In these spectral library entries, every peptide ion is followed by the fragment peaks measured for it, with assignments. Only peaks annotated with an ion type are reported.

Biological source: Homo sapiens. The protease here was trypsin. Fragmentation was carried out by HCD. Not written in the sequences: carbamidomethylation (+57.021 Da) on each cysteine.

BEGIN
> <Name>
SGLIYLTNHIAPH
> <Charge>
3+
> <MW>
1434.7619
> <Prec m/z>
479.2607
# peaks
> 110.072 34 "imm(H)"
> 117.067 11 "a2"
> 136.076 91 "imm(Y)"
> 145.061 26 "b2"
> 156.077 62 "y1"
> 235.119 26 "y2-H2O"
> 253.129 73 "y2"
> 258.145 62 "b3"
> 324.167 18 "y3"
> 386.198 12 "y7-H2O++"
> 390.239 11 "internal LIY"
> 395.206 24 "y7++"
> 437.250 11 "y4"
> 451.746 61 "y8++"
> 466.242 13 "internal LTNH"
> 524.768 23 "y9-NH3++"
> 533.278 100 "y9++"
> 574.312 11 "y5"
> 589.820 25 "y10++"
> 789.402 41 "y7"
> 902.485 26 "y8"
> 1065.539 12 "y9"
END
Certainty: 99%